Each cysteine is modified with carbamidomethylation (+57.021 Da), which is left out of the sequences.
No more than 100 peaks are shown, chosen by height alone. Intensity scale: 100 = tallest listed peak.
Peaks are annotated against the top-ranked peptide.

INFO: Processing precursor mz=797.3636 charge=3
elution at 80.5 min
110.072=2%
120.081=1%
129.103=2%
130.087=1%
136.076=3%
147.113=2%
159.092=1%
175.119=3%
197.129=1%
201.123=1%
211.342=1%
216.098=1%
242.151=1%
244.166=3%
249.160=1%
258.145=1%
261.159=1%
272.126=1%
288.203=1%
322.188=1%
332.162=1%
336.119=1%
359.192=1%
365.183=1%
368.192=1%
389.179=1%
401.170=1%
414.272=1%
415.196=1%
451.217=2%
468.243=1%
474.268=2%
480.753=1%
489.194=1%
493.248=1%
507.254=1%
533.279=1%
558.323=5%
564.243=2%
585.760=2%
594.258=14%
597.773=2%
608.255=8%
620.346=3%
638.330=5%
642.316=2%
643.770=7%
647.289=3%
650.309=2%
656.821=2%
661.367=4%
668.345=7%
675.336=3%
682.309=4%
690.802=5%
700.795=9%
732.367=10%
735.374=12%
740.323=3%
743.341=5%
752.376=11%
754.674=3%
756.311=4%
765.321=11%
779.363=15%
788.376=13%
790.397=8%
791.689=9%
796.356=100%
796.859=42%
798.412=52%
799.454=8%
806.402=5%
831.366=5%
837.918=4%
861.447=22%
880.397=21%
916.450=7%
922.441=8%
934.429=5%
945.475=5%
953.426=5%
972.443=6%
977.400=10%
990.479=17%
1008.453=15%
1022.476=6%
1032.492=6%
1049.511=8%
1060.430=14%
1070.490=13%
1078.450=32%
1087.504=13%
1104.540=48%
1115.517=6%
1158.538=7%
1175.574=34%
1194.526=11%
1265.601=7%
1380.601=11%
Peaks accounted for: 175.119 (y1 +R), 661.367 (y5), 861.447 (y7 +AE), 990.479 (y8 +E), 1104.540 (y9 +N), 1175.574 (y10 +A), 656.821 (y11^2 +H), 977.400 (b8), 489.194 (b8^2), 1078.450 (b9 +T), 608.255 (b10^2 +H), 643.770 (b11^2 +A), 700.795 (b12^2 +N), 765.321 (b13^2 +E), 322.188 (y5-H2O^2), 1087.504 (y9-NH3), 1158.538 (y10-NH3), 1060.430 (b9-H2O), 756.311 (b13-H2O^2), 791.689 (p-NH3^3), 415.196 (internal REE), 110.072 (Imm-H), 120.081 (Imm-F)
Top candidate: AFDNDREETHANEAELELMR
Estimated probability: 90%
Chemical formula: C98H152N30O38S; Calculated monoisotopic mass: 2389.0605 Da; Matched intensity: 33%; Backbone bonds with an ion: 8 of 19; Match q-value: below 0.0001; Residues whose order the peaks leave open: A1-E8, A14-E15, L16-M19

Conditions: Organisms in this study: Homo sapiens and Toxoplasma gondii RH. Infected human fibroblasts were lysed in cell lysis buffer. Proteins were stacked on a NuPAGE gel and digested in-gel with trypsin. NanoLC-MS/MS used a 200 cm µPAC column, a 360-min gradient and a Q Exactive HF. Sample details: strain: RH AP2XII-1 mAID / AP2XI-2 mAID; material: infected human foreskin fibroblast cells; genotype: AP2XII-1 and AP2XI-2 conditional double knockdown (auxin-inducible degron); treatment: indole-3-acetic acid (AP2 depletion); time: 48 h; medium: DMEM with 10% fetal bovine serum. The proteins underwent trypsin digestion. Measured on Q Exactive HF.